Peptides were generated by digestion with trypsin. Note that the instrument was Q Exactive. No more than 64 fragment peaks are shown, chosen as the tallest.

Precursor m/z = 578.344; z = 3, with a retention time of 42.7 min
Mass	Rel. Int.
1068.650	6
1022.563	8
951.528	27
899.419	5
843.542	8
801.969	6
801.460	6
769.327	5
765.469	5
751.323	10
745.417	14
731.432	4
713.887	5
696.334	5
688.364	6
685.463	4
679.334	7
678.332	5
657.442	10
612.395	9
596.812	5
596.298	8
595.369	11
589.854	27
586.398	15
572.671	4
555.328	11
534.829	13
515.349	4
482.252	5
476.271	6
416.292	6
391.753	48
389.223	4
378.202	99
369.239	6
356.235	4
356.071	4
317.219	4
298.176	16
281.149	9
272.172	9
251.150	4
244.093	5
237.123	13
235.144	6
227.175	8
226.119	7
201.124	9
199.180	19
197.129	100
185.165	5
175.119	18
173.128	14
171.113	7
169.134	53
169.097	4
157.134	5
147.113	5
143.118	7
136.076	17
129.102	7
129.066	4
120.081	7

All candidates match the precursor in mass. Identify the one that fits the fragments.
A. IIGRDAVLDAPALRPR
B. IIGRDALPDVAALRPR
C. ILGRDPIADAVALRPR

Best fit: C

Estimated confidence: firm
Ions assigned:
* 175.119 = y1
* 199.180 = a2
* 227.175 = b2
* 272.172 = y2
* 356.235 = y6++
* 391.753 = y7++
* 476.271 = b9++
* 555.328 = b5
* 572.671 = prec-NH3+++
* 589.854 = y11++
* 595.369 = y5-NH3
* 612.395 = y5
* 731.432 = b14++
* 745.417 = y14-NH3++
* 765.469 = b7
* 801.460 = y15-H2O++
* 951.528 = b9
* 1022.563 = b10